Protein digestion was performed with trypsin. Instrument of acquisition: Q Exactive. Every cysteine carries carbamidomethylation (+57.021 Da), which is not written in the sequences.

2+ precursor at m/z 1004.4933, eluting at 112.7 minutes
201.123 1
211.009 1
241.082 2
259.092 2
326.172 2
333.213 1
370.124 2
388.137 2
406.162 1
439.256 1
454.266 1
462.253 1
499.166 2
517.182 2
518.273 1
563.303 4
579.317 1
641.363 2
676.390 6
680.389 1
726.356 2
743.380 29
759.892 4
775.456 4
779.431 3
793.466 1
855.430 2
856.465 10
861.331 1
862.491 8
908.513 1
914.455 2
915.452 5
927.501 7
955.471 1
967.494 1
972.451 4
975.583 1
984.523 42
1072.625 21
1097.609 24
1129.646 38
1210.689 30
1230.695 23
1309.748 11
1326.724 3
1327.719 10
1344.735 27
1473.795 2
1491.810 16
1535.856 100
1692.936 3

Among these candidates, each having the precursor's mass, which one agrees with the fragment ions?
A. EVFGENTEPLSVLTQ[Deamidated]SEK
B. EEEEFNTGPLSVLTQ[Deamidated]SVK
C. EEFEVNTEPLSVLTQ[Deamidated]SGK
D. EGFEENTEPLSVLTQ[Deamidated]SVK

B, EEEEFNTGPLSVLTQ[Deamidated]SVK. Series b and y, matched ions: 0 for A, 15 for B, 3 for C and 8 for D.

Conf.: 0.99
Explained peaks: 241.082 -> b2-H2O+; 259.092 -> b2+; 333.213 -> y3+; 370.124 -> b3-H2O+; 388.137 -> b3+; 406.162 -> internal EEF; 462.253 -> y4+; 499.166 -> b4-H2O+; 517.182 -> b4+; 563.303 -> y5+; 676.390 -> y6+; 775.456 -> y7+; 861.331 -> b7-H2O+; 862.491 -> y8+; 975.583 -> y9+; 1072.625 -> y10+; 1129.646 -> y11+; 1230.695 -> y12+; 1326.724 -> y13-H2O+; 1327.719 -> y13-NH3+; 1344.735 -> y13+; 1473.795 -> y14-H2O+; 1491.810 -> y14+